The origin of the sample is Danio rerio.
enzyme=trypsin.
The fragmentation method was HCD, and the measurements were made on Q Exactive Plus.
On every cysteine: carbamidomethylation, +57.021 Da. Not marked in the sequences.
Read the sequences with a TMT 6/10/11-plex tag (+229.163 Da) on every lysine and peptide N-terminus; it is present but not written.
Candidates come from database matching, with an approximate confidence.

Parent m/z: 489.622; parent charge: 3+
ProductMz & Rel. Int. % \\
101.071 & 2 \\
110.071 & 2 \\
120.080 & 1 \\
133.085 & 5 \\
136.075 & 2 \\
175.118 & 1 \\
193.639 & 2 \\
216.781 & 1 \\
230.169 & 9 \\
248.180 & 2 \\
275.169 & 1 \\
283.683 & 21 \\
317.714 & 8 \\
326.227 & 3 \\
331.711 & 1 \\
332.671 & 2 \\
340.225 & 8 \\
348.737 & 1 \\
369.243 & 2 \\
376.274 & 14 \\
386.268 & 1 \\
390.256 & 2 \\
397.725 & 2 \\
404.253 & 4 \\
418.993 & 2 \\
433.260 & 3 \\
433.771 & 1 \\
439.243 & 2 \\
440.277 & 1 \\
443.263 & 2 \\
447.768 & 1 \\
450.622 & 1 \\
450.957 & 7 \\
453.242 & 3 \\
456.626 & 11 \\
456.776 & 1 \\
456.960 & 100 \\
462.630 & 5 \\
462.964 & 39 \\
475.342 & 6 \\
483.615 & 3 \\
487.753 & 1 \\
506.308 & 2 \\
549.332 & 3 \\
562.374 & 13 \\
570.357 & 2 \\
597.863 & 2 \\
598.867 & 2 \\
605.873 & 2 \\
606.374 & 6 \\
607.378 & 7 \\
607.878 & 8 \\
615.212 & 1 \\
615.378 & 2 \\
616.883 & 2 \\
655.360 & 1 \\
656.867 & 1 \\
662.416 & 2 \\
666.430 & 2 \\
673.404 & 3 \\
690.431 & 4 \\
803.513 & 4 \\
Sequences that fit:
  RPT[Phospho]LQSVK (0.99)
PTMs: phosphorylation on T3
Chemical formula: C56[13C]8H114N15[15N]2O19P
Bonds covered: 6 of 7
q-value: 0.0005
Neutral mass: 1465.844 Da
Order not shown by the fragments: P2-T3
Fragment annotation:
  101.071 imm. Q
  193.639 b1++
  230.169 tag ion
  283.683 b3-H3PO4++
  332.671 b3++
  340.225 b4-H3PO4++
  376.274 y1
  386.268 b1
  404.253 b5-H3PO4++
  447.768 b6-H3PO4++
  453.242 b5++
  456.960 prec-H3PO4+++
  475.342 y2
  483.615 prec-H2O+++
  487.753 b6-H2O++
  562.374 y3
  673.404 y4-NH3
  690.431 y4
  803.513 y5